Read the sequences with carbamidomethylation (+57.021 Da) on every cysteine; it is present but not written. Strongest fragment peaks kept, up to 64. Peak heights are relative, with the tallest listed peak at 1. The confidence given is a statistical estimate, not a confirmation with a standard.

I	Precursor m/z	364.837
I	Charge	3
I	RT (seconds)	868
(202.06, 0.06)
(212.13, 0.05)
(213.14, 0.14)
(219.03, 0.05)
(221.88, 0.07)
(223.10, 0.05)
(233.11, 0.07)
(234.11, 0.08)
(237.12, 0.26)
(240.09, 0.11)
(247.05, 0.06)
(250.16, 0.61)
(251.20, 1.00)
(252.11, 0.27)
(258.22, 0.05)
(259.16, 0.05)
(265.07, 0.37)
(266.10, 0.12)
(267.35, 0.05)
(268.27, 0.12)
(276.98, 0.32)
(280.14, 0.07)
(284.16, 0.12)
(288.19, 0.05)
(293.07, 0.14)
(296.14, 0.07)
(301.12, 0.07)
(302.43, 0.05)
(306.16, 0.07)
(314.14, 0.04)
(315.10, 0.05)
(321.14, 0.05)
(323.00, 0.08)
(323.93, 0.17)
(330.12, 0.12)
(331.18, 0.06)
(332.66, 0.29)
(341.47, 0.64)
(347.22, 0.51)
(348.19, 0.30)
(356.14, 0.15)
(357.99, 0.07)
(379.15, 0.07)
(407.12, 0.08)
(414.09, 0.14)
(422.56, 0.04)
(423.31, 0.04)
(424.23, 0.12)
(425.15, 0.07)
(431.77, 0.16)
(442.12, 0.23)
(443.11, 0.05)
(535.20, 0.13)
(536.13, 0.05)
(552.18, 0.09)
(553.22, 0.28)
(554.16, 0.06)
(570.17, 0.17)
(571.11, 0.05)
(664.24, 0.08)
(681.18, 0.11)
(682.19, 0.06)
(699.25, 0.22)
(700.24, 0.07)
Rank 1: ETYEQTGHK - 99%
Modifications: none
Monoisotopic mass: 1091.4884 Da
Explained intensity: 11%
Bond coverage: 5 of 8
From protein: 2,3-diketo-5-methylthiopentyl-1-phosphate enolase (mtnW, O31666)
Location: 193-201
Protein's organism: Bacillus subtilis
Precursor neutral mass: 1091.489 Da
Ion assignments:
m/z 284.16: y2
m/z 442.12: y4
m/z 570.17: y5
m/z 699.25: y6
m/z 431.77: y7++
m/z 443.11: y4 13C
m/z 571.11: y5 13C
m/z 700.24: y6 13C

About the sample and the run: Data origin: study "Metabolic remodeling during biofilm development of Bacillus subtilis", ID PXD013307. The sample material stems from Bacillus subtilis subsp. subtilis NCIB 3610 = ATCC 6051 = DSM 10. Recorded for this sample: strain: NCIB 3610; material: pellicle biofilm cells; time: 28 h. Proteins were digested with trypsin. Dissociation method: HCD. The fragment scans are low resolution (about ±0.5 m/z).